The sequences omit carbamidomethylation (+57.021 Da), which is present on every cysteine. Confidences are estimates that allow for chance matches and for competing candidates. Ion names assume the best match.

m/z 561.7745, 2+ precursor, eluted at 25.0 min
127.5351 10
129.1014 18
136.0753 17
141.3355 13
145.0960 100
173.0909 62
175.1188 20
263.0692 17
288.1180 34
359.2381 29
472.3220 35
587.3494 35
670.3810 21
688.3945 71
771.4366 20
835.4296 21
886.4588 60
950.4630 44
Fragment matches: a(2) (145.0960), y(6) (688.3945), b(2) (173.0909), y(8)-CH4SO (886.4588), y(8) (950.4630), y(5) (587.3494), y(4) (472.3220), b(3) (288.1180), y(3) (359.2381), y(6)-H2O (670.3810), y(7) (835.4296), y(7)-CH4SO (771.4366), y(1) (175.1188), DM[Oxidation] internal (263.0692)
Candidate: TADM[Oxidation]TDIALR
Confidence: near certain
Elemental formula: C45H79N13O18S | Calculated monoisotopic mass: 1121.5387 Da | Mass error: -3.8 ppm | Explained intensity: 91% | Cleavages seen: 7 of 9 | Protein: HTH OST-type domain-containing protein (lotr-1, A5Z2T6) | Location: 364-373 | Precursor neutral mass: 1121.534 Da | Residues the ladder does not order: T1-A2, A8-L9

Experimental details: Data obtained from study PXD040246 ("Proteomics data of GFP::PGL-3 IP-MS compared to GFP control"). Sample species: Caenorhabditis elegans. Recorded for this sample: material: embryos; treatment: heat stress (26 °C); extract: GFP-Trap immunoprecipitation. Enzymatic digestion was performed using trypsin. The instrument in this experiment was Orbitrap Exploris 480; ions were fragmented by HCD.